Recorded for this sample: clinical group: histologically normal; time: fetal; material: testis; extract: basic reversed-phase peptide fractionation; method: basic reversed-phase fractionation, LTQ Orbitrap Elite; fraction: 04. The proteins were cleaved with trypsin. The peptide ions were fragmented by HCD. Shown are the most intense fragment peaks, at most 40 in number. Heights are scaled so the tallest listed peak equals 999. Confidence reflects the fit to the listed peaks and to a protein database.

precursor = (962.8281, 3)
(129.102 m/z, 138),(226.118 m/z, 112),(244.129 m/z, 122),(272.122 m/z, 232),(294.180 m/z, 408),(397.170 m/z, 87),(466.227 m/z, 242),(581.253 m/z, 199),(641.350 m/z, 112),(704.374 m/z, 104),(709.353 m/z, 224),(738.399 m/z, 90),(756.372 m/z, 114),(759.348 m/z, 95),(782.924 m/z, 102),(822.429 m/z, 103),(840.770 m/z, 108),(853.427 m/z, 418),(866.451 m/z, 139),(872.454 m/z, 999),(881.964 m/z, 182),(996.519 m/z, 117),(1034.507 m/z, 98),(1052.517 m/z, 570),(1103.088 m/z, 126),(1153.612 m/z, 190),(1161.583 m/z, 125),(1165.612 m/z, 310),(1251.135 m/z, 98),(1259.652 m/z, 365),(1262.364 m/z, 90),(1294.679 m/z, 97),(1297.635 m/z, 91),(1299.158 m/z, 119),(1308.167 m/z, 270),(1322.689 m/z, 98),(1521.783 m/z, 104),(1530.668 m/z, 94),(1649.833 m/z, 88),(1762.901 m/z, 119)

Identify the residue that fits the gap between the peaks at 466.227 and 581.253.
The residue matching the gap of 115.026 is aspartate (D), residue mass 115.027.

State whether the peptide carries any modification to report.
Yes, specifically carbamylation on the N-terminus.

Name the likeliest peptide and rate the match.
[Carbamyl]-DLPPDTTLLDLQNNKITEIKDGDFK
ID confidence: secure, 99%

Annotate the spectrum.
y1-H2O	129.102
a2	244.129
b2	272.122
y2	294.180
b4	466.227
b5	581.253
int. PDTTLL	641.350
y12^2+	704.374
y6	709.353
y7	822.429
y23^3+	872.454
y15^2+	881.964
y9-H2O	1034.507
y9	1052.517
y19^2+	1103.088
b20^2+	1153.612
y10	1165.612
y22-NH3^2+	1251.135
y22^2+	1259.652
y23-H2O^2+	1299.158
y23^2+	1308.167
y13	1521.783
y14	1649.833